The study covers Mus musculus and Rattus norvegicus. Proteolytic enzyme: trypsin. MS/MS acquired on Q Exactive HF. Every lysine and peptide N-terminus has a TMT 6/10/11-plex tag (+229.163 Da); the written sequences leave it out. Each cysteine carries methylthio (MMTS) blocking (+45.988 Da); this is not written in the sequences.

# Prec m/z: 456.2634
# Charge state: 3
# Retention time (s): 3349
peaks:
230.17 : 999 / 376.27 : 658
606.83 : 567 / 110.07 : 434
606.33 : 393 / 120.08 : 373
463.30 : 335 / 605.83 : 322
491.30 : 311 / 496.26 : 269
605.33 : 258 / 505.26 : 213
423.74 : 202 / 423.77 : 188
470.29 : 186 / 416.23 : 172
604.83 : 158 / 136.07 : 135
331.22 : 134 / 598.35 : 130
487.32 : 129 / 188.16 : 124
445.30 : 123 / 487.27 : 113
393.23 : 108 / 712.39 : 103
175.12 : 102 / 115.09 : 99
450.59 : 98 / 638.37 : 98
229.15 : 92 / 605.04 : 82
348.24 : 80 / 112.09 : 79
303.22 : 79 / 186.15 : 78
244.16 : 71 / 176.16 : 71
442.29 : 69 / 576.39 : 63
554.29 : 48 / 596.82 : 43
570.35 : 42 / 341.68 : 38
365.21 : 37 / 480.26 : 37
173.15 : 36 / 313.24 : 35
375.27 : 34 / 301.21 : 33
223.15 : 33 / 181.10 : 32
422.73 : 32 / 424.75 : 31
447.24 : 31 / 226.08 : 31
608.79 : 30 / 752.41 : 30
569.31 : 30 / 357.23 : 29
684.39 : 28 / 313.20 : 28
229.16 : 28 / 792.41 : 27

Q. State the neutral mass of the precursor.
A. Multiplying (m/z − 1.00728) by 3 gives a neutral mass of 1365.768 Da.

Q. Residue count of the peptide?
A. The peptide is 7 residues long.

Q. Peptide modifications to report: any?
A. None to report.

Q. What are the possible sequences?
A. TRQNFDK, 0.99

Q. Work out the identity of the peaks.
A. 112.09 (immonium R-NH3); 120.08 (immonium F); 230.17 (whole tag); 244.16 (b2^2+); 303.22 (a1); 331.22 (b1); 365.21 (b4^2+); 376.27 (y1); 450.59 (p-NH3^3+); 470.29 (b2-NH3); 487.32 (b2); 491.30 (y2); 496.26 (b6^2+); 598.35 (b3-NH3); 638.37 (y3); 712.39 (b4-NH3); 752.41 (y4)

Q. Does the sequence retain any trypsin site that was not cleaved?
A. The number of missed sites is 1: after R2.

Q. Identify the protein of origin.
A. Caveolae-associated protein 4 (Cavin4, B1PRL5, Rattus norvegicus), residues 209 to 215.